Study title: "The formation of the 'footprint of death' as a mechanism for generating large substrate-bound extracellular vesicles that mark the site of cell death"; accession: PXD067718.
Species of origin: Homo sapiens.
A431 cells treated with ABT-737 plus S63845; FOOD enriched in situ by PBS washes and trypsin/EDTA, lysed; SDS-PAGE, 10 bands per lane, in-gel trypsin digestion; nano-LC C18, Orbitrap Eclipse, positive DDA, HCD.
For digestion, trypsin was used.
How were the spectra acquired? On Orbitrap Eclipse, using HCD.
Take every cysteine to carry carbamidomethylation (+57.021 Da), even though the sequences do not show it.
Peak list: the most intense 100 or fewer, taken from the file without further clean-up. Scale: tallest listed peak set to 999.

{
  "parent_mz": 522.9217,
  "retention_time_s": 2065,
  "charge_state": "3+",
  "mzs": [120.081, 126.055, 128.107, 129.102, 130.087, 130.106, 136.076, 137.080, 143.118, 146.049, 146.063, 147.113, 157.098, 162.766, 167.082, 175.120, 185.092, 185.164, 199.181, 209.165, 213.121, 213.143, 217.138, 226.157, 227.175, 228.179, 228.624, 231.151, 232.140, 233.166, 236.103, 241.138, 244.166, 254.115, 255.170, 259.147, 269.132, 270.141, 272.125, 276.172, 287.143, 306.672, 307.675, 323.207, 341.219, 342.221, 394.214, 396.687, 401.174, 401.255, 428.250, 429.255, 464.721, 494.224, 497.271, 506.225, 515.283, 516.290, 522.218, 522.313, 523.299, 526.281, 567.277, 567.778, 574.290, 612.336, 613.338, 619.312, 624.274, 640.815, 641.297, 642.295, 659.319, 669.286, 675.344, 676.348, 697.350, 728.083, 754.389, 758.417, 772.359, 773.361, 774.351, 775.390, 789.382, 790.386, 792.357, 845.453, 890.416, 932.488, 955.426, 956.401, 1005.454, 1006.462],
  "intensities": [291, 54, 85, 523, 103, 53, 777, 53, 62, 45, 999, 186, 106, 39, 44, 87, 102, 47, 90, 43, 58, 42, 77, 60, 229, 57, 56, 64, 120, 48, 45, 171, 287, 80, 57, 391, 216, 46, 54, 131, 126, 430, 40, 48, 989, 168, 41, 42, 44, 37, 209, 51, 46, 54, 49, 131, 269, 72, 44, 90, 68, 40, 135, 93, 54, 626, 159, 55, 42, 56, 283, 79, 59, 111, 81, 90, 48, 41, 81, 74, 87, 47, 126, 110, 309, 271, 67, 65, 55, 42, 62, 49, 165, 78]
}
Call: (+42.01)-MLFKDDYPSSPPK, medium, 75%
Observed mass: 1565.743 Da
What each peak is: 146.063 [a1], 341.219 [y3], 136.076 [imm Y], 612.336 [y6], 129.102 [y1-H2O], 306.672 [y6++], 259.147 [a2], 120.081 [imm F], 244.166 [y2], 515.283 [y5], 269.132 [b2-H2O], 428.250 [y4], 147.113 [y1], 342.221 [y3 isotope], 1005.454 [y9], 613.338 [y6 isotope], 567.277 [y10++], 276.172 [int. FK], 506.225 [int. FKDD], 774.351 [b6-H2O], 287.143 [b2], 157.098 [int. PS-CO], 130.087 [y1-NH3], 185.092 [int. PS], 567.778 [y10++ isotope], 254.115 [int. PSS-H2O], 1006.462 [y9 isotope], 516.290 [y5 isotope], 792.357 [b6], 955.426 [b7], 226.157 [y2-H2O], 659.319 [b5-H2O], 640.815 [y11++], 494.224 [y9-H2O++], 272.125 [int. PSS], 137.080 [imm Y isotope], 130.106 [y1-H2O isotope], 429.255 [y4 isotope], 497.271 [y5-H2O], 697.350 [y12++], 323.207 [y3-H2O], 522.218 [int. KDDY], 167.082 [int. PS-H2O], 396.687 [b6++]